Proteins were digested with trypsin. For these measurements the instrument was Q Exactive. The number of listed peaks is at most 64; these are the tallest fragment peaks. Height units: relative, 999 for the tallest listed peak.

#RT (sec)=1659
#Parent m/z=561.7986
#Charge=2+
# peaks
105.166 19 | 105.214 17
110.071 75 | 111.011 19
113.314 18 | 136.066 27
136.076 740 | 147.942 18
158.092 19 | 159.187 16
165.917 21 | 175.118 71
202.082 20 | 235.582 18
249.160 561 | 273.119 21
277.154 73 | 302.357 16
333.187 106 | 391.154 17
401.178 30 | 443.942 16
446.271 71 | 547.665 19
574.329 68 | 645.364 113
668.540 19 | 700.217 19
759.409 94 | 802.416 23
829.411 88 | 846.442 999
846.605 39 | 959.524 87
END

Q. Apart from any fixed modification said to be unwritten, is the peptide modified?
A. The answer is no.

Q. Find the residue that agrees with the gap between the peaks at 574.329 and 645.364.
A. The step is 71.035; alanine (A) has residue mass 71.037 and matches it.

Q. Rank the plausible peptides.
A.
  YISNAQIGTR | 99%

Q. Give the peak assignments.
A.
* 175.118 = y1
* 333.187 = y3
* 446.271 = y4
* 574.329 = y5
* 645.364 = y6
* 759.409 = y7
* 846.442 = y8
* 959.524 = y9
* 277.154 = b2
* 158.092 = y1-17
* 829.411 = b8-18
* 249.160 = a2
* 202.082 = internal SN
* 273.119 = internal SNA
* 401.178 = internal SNAQ
* 136.076 = immonium Y

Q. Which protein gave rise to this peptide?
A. DUF1002 domain-containing protein (PV946_01620, A0AAP3YB83), residues 74 to 83 (other genes whose proteins hold it: 1).

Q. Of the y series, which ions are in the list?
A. y1, y3, y4, y5, y6, y7, y8 and y9.